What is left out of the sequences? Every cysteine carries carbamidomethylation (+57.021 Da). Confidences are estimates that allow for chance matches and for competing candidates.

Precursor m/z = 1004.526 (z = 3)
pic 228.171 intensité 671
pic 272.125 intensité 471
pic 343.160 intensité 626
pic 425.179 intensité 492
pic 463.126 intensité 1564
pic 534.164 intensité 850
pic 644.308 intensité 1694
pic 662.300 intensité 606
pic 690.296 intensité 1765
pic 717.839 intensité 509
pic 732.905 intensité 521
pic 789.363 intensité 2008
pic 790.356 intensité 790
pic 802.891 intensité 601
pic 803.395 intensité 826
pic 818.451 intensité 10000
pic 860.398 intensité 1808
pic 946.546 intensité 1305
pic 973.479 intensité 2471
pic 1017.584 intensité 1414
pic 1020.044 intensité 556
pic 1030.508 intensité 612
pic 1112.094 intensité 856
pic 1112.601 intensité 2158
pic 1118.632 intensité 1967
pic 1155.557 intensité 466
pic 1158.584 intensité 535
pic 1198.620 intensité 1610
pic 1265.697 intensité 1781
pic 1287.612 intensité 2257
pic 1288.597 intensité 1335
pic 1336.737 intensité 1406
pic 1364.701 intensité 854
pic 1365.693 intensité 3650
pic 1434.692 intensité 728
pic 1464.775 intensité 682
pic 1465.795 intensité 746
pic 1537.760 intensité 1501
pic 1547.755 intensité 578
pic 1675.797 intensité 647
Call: [Gln->pyro-Glu]-QNAQQHVALGQEFLGAAFTAKPGAVFTAR [99%]
Chemical formula: C136H207N39O39 | Intensity explained: 73% | Bond coverage: 17 of 28 | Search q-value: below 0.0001 | Species: Caulobacter vibrioides | Measured neutral mass: 3010.556 Da | Order not fixed by the main ion series: Q1-Q4, Q5-H6, P22-R29
Peak assignments: y8+ (818.451); y9+ (946.546); y10+ (1017.584); y11+ (1118.632); y12+ (1265.697); y13+ (1336.737); y15+ (1464.775); y15++ (732.905); y20++ (1020.044); y22++ (1112.094); b4+ (425.179); b6+ (690.296); b7+ (789.363); b8+ (860.398); b9+ (973.479); b10+ (1030.508); b11+ (1158.584); b12+ (1287.612); b12++ (644.308); b13+ (1434.692); b13++ (717.839); b14+ (1547.755); b15++ (802.891); b16+ (1675.797); a6+ (662.300); b15++ iso1 (803.395); y22++ iso1 (1112.601)

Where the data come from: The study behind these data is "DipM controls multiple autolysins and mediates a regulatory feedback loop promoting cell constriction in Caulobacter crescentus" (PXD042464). Sample origin: Caulobacter vibrioides. Recorded for this sample: strain: NA1000 derivative; material: cells; extract: anti-FLAG co-immunoprecipitation after formaldehyde crosslinking. Proteins were digested with trypsin. Measured on Q Exactive Plus (HCD).